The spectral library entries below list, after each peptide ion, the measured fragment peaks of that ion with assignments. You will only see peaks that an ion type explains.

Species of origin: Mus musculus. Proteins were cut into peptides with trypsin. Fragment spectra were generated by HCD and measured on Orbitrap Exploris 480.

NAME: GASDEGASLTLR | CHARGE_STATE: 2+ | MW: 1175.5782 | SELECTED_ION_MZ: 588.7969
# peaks
mz:129.066 int:249 = b2; mz:175.072 int:67 = internal SD-CO
mz:175.120 int:111 = y1; mz:185.056 int:27 = internal SD-H2O
mz:198.088 int:50 = b3-H2O; mz:201.123 int:29 = internal SL
mz:203.067 int:172 = internal SD; mz:215.139 int:68 = internal LT
mz:216.097 int:101 = b3; mz:245.077 int:56 = internal DE
mz:274.104 int:28 = internal ASD; mz:288.204 int:56 = y2
mz:302.100 int:41 = internal DEG; mz:313.113 int:91 = b4-H2O
mz:331.126 int:97 = b4; mz:332.109 int:67 = internal SDE
mz:389.251 int:165 = y3; mz:442.160 int:44 = b5-H2O
mz:460.169 int:73 = b5; mz:502.335 int:113 = y4
mz:515.766 int:43 = y10-H2O^2; mz:579.795 int:107 = parent-H2O^2
mz:660.408 int:267 = y6; mz:699.414 int:24 = y7-H2O
mz:717.426 int:999 = y7; mz:828.457 int:99 = y8-H2O
mz:846.467 int:406 = y8; mz:943.481 int:25 = y9-H2O
mz:961.499 int:273 = y9; mz:1030.521 int:31 = y10-H2O
mz:1048.531 int:170 = y10
Match confidence: 99%

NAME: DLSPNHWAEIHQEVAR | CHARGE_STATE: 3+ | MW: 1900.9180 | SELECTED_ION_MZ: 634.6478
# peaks
mz:110.071 int:560 = Imm-H; mz:157.097 int:50 = internal SP-CO
mz:175.120 int:156 = y1; mz:185.092 int:44 = internal SP
mz:201.124 int:999 = a2; mz:212.102 int:58 = internal PN
mz:223.155 int:52 = internal IH-CO; mz:229.118 int:561 = b2
mz:246.157 int:129 = y2; mz:251.151 int:204 = internal IH
mz:252.110 int:51 = internal NH; mz:316.150 int:152 = b3
mz:324.147 int:44 = b6-NH3^2; mz:345.224 int:80 = y3
mz:349.163 int:72 = internal PNH; mz:370.196 int:331 = y6^2
mz:395.191 int:75 = b4-H2O; mz:412.221 int:44 = internal LSPN
mz:426.738 int:182 = y7^2; mz:474.269 int:204 = y4
mz:526.780 int:117 = y9^2; mz:529.599 int:467 = y13^3
mz:558.611 int:552 = y14^3; mz:596.301 int:100 = y15^3
mz:602.327 int:536 = y5; mz:619.820 int:229 = y10^2
mz:628.651 int:119 = parent-H2O^3; mz:628.973 int:231 = parent-NH3^3
mz:650.809 int:54 = b11^2; mz:688.350 int:260 = y11^2
mz:739.388 int:291 = y6; mz:745.365 int:92 = y12^2
mz:745.866 int:122 = y12^2+i; mz:785.386 int:152 = y13-NH3^2
mz:793.895 int:423 = y13^2; mz:828.893 int:52 = b14^2
mz:829.402 int:73 = b14^2+i; mz:837.414 int:496 = y14^2
mz:850.379 int:40 = b7; mz:852.469 int:109 = y7
mz:981.508 int:78 = y8; mz:1050.472 int:252 = b9
mz:1052.550 int:269 = y9; mz:1163.549 int:150 = b10
mz:1238.617 int:144 = y10
Match confidence: 99%

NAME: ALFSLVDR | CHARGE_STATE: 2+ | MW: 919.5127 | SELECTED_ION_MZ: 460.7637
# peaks
mz:120.081 int:810 = Imm-F; mz:157.134 int:788 = a2
mz:173.129 int:34 = internal SL-CO; mz:175.119 int:237 = y1
mz:185.128 int:310 = b2; mz:201.123 int:94 = internal SL
mz:207.112 int:106 = internal FS-CO; mz:233.166 int:51 = internal LF-CO
mz:235.109 int:70 = internal FS; mz:261.160 int:19 = internal LF
mz:273.118 int:20 = y2-NH3; mz:290.147 int:48 = y2
mz:330.180 int:29 = internal LFS-H2O; mz:332.197 int:16 = b3
mz:348.193 int:21 = internal LFS; mz:359.697 int:22 = y6-H2O^2
mz:368.704 int:34 = y6^2; mz:372.189 int:22 = y3-NH3
mz:389.215 int:162 = y3; mz:401.217 int:23 = b4-H2O
mz:502.298 int:225 = y4; mz:571.317 int:25 = y5-H2O
mz:589.331 int:699 = y5; mz:736.399 int:999 = y6
mz:849.489 int:31 = y7
Match confidence: 99%

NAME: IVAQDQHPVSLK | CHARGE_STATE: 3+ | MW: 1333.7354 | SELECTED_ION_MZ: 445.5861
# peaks
mz:110.071 int:371 = Imm-H; mz:129.102 int:447 = y1-H2O
mz:130.086 int:299 = y1-NH3; mz:147.113 int:459 = y1
mz:185.165 int:999 = a2; mz:213.160 int:297 = b2
mz:215.139 int:149 = y4-NH3^2; mz:260.198 int:124 = y2
mz:347.230 int:151 = y3; mz:462.250 int:109 = y8^2
mz:517.282 int:101 = y9-H2O^2; mz:517.768 int:247 = y9-NH3^2
mz:526.280 int:124 = y9^2; mz:543.351 int:500 = y5
mz:561.798 int:873 = y10^2; mz:611.335 int:284 = y11^2
mz:680.406 int:168 = y6; mz:923.488 int:327 = y8
Match confidence: 99%